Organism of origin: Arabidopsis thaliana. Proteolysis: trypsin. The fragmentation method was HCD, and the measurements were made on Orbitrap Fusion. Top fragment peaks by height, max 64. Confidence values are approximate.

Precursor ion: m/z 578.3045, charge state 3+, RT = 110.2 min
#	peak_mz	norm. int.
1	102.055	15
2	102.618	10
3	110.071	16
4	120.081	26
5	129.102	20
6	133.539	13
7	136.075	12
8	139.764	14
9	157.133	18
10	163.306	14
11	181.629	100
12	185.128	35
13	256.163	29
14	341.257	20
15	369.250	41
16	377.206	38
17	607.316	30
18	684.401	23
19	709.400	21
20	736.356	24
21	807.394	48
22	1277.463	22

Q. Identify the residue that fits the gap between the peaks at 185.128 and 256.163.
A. The observed gap, 71.035, agrees with the residue mass of alanine (A), 71.037.

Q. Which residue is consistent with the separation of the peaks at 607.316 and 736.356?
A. That is a gap of 129.040, so it matches glutamate (E) (residue mass 129.043).

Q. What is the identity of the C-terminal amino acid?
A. That is lysine (K).

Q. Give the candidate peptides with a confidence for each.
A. {"IAAILSDIEAEMVTEK": "99%"}

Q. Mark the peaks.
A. 102.055 (imm(E)), 129.102 (y1-H2O), 157.133 (a2), 185.128 (b2), 256.163 (b3), 341.257 (a4), 369.250 (b4), 377.206 (y3), 607.316 (y5), 684.401 (b7), 736.356 (y6), 807.394 (y7)

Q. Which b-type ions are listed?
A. b2, b3, b4 and b7.